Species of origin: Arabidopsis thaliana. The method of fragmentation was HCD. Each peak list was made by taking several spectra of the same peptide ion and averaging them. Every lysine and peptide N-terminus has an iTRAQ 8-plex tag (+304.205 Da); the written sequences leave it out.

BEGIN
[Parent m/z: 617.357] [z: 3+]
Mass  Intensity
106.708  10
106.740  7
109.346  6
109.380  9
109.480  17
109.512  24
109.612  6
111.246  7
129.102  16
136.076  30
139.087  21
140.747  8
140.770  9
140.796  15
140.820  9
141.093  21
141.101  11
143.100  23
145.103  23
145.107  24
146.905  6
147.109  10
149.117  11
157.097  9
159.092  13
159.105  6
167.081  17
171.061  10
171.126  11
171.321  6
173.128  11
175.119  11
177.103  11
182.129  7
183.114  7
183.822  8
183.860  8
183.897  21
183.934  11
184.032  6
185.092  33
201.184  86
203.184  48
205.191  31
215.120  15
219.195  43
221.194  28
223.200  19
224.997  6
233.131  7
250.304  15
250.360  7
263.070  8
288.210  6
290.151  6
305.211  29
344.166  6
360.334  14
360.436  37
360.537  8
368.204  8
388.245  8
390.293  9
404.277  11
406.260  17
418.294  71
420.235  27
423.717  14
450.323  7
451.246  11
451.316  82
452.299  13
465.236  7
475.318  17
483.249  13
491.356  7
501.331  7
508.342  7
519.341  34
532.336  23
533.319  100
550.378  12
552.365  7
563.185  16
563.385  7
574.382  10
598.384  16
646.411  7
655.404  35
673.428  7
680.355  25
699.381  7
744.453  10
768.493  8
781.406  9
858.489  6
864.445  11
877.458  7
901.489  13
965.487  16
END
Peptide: IDM[Oxidation]TTTVLGFK - secure
Modified residues: oxidation on M3
Calculated monoisotopic mass: 1849.0480 Da
Taxon: Arabidopsis thaliana
Annotated peaks: 305.211: cleaved tag; 418.294: b(1); 451.316: y(1); 533.319: b(2); 598.384: y(2); 655.404: y(3); 680.355: b(3); 768.493: y(4); 781.406: b(4); 864.445: b(5)-H2O; 965.487: b(6)-H2O